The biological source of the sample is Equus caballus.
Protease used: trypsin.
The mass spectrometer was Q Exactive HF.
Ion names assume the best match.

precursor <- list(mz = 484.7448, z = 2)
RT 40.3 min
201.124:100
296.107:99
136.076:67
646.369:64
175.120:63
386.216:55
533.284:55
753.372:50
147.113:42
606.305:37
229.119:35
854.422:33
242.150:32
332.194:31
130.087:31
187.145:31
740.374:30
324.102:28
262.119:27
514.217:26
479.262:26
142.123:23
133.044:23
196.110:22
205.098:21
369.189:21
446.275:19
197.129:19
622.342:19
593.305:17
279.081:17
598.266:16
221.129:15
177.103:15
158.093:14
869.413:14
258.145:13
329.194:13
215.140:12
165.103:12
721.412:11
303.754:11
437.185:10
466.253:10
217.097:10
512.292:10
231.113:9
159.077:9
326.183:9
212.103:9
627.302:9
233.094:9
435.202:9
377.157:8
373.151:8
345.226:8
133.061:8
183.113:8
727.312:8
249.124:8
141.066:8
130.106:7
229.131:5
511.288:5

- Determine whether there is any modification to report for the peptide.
  No.

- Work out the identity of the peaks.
  147.113 = y1; 332.194 = y3; 479.262 = y4; 593.305 = y5; 740.374 = y6; 869.413 = y7; 229.119 = b2; 130.087 = y1-NH3; 258.145 = y2-NH3; 201.124 = a2

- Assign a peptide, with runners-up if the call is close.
  VEFNFGQK
ID confidence: 0.99

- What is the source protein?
  Heterogeneous nuclear ribonucleoprotein U (HNRNPU, A0A9L0RMH2), residues 436 to 443 (shared; other genes: 1).

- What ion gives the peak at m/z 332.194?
  The annotation at m/z 332.194 is y3, which stands for the last 3 residues (GQK), charge 1+.

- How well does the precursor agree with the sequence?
  Error in ppm: -1.3 (calculated m/z 484.7454).

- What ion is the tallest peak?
  The signal at m/z 201.124 corresponds to a2, namely the first 2 residues (VE), charge 1+, minus CO.